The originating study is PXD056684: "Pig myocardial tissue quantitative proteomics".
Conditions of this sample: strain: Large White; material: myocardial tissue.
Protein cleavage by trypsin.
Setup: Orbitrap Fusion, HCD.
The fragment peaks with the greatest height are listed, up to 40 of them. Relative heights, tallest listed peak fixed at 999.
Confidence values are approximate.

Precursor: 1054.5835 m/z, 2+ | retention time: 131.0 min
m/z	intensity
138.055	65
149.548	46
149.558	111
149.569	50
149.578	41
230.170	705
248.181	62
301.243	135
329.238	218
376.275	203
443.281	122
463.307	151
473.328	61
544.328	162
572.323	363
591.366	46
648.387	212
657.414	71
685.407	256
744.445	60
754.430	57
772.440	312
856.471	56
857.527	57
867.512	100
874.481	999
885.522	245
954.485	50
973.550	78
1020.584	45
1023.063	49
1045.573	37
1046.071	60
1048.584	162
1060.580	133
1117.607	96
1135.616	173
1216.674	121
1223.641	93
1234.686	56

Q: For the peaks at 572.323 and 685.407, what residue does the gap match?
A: The step is 113.084; leucine or isoleucine (L/I) has residue mass 113.084 and matches it.

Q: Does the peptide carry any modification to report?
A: Yes. To be listed: a TMT 6/10/11-plex tag on the N-terminus and a TMT 6/10/11-plex tag on K15.

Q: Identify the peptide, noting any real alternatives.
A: (tmt)-VNELSLYSVPEGQSK(tmt), 99%

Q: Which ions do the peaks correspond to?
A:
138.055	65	none
149.548	46	none
149.558	111	none
149.569	50	none
149.578	41	none
230.170	705	cleaved tag
248.181	62	none
301.243	135	a(1)
329.238	218	b(1)
376.275	203	y(1)
443.281	122	b(2)
463.307	151	y(2)
473.328	61	none
544.328	162	a(3)
572.323	363	b(3)
591.366	46	y(3)
648.387	212	y(4)
657.414	71	a(4)
685.407	256	b(4)
744.445	60	a(5)
754.430	57	b(5)-H2O
772.440	312	b(5)
856.471	56	y(6)-H2O
857.527	57	a(6)
867.512	100	b(6)-H2O
874.481	999	y(6)
885.522	245	b(6)
954.485	50	none
973.550	78	y(7)
1020.584	45	a(7)
1023.063	49	none
1045.573	37	parent-H2O²⁺
1046.071	60	parent-NH3²⁺
1048.584	162	b(7)
1060.580	133	y(8)
1117.607	96	b(8)-H2O
1135.616	173	b(8)
1216.674	121	b(9)-H2O
1223.641	93	y(9)
1234.686	56	b(9)